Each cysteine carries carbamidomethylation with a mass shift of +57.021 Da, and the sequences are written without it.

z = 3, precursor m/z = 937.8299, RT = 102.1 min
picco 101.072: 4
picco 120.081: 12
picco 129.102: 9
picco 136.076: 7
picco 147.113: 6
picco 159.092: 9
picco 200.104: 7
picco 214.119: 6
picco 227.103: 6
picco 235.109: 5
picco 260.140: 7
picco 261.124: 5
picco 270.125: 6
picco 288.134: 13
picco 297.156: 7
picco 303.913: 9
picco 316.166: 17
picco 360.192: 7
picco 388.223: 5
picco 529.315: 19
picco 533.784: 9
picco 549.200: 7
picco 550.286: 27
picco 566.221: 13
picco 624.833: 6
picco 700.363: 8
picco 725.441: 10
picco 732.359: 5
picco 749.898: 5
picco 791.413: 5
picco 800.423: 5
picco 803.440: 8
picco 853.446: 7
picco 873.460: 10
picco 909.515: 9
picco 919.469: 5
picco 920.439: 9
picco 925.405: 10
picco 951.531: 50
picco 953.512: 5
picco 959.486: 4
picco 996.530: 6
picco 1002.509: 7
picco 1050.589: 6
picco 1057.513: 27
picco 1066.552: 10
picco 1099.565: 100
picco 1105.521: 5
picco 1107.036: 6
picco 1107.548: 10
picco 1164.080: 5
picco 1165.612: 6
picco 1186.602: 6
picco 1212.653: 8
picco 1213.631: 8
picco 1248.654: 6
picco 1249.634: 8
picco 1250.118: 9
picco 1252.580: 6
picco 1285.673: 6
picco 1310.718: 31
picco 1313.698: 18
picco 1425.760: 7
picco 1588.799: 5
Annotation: [(147.113, "y1"), (388.223, "y4"), (873.460, "y9"), (1002.509, "y10"), (1099.565, "y11"), (550.286, "y11++"), (1212.653, "y12"), (1313.698, "y13"), (235.109, "b2"), (1186.602, "b12"), (1285.673, "b13"), (700.363, "b14++"), (749.898, "b15++"), (800.423, "b16++"), (129.102, "y1-H2O"), (316.166, "b3-H2O"), (791.413, "b16-H2O++"), (120.081, "immonium F")]
Top candidate: FSVPGVKGEGLDVNVTLPEGDISISGPK (90%)
PTMs: none | Calculated mass: 2810.4702 Da | Matched intensity: 37% | Bond coverage: 11 of 27 | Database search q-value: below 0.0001 | Source protein: AHNAK nucleoprotein (Ahnak, E9Q616) | Protein's organism: Mus musculus

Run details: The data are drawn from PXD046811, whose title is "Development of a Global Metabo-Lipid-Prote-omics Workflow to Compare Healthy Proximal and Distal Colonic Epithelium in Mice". Sampled organism(s): Mus musculus. Experimental condition: genotype: wild type; health: healthy. For digestion, trypsin was used. The measurements used Q Exactive HF-X as the mass spectrometer and HCD for fragmentation.